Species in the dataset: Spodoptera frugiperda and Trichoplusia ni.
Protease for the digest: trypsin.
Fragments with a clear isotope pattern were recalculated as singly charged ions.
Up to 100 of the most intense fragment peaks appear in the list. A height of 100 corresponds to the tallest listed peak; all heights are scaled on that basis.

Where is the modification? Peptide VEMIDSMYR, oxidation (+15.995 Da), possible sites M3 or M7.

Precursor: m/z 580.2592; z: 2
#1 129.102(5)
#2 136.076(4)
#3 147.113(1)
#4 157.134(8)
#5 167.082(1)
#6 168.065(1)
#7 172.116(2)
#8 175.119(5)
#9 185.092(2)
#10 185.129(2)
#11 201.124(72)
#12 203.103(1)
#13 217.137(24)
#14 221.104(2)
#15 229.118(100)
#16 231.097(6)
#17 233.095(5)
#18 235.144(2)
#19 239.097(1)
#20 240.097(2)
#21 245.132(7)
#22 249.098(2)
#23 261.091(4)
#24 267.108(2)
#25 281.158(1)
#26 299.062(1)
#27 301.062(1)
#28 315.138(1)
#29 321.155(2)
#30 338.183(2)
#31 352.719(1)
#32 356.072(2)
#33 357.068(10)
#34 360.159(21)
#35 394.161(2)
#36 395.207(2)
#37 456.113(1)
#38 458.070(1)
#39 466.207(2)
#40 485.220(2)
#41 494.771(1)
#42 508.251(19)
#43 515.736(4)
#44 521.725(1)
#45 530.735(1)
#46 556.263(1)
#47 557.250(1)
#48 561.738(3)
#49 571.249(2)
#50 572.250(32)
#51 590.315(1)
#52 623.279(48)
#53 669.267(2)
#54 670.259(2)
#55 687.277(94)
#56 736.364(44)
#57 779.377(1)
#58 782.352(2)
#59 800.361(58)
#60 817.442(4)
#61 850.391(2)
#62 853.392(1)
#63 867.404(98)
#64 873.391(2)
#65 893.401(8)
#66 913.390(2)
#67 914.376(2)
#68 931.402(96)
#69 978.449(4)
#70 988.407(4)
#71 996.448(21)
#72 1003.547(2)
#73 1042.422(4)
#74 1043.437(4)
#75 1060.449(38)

The answer is M7, corresponding to VEMIDSM(+15.99)YR. A fit to y(4) at 572.250, y(5) at 687.277 and y(6) at 800.361 is obtained with M7 and not with M3.

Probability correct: 99%
Ion assignments: 136.076 = imm(Y); 175.119 = y(1); 201.124 = a(2); 217.137 = int(MI-CO); 229.118 = b(2); 233.095 = int(EM-CO); 245.132 = int(MI); 261.091 = int(EM); 321.155 = y(2)-NH3; 338.183 = y(2); 360.159 = b(3); 466.207 = y(7)^2; 485.220 = y(3); 508.251 = y(4)-CH4SO; 521.725 = y(8)-H2O^2; 571.249 = precursor-H2O^2; 572.250 = y(4); 623.279 = y(5)-CH4SO; 669.267 = y(5)-H2O; 687.277 = y(5); 736.364 = y(6)-CH4SO; 782.352 = y(6)-H2O; 800.361 = y(6); 867.404 = y(7)-CH4SO; 913.390 = y(7)-H2O; 914.376 = y(7)-NH3; 931.402 = y(7); 996.448 = y(8)-CH4SO; 1060.449 = y(8)